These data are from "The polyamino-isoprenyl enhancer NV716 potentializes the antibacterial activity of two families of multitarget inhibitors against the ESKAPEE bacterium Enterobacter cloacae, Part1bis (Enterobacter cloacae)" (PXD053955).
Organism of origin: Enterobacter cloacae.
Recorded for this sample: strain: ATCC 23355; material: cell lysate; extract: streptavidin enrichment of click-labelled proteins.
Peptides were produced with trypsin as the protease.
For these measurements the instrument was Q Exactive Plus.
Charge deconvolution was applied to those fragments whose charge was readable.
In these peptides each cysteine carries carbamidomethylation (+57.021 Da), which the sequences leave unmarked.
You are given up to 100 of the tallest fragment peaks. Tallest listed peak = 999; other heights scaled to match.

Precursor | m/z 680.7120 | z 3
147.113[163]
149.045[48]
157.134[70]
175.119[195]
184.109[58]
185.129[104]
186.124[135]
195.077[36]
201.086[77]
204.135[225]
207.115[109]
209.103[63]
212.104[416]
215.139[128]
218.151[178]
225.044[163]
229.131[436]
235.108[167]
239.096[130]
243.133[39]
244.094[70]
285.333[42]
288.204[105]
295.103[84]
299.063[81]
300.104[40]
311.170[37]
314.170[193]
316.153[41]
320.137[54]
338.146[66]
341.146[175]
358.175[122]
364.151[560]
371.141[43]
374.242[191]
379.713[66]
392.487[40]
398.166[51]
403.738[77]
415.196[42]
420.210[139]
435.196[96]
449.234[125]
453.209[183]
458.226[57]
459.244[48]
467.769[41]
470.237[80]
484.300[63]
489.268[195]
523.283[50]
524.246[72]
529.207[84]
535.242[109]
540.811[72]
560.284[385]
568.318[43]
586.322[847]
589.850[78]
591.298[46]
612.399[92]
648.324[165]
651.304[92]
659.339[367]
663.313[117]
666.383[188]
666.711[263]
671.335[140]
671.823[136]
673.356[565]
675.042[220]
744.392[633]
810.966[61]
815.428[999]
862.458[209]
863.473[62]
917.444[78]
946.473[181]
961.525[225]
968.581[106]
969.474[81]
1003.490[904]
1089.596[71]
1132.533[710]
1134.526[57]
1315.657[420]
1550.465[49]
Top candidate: RGK(+43.01)VKPNQQVTIIDSEGK (likely) or RGKVK(+43.01)PNQQVTIIDSEGK (long shot)
Localization is not certain.
Measured neutral mass: 2039.114 Da
Explained peaks (first sequence):
mz,ion
147.113,y1
186.124,y2-H2O
204.135,y2
316.153,y3-NH3
403.738,b7-NH3++
420.210,y4
467.769,b8-NH3++
484.300,b4
535.242,y5
589.850,b10++
612.399,b5
648.324,y6
675.042,prec-NH3+++
744.392,y7-NH3
810.966,b14++
862.458,y8
961.525,y9
1089.596,y10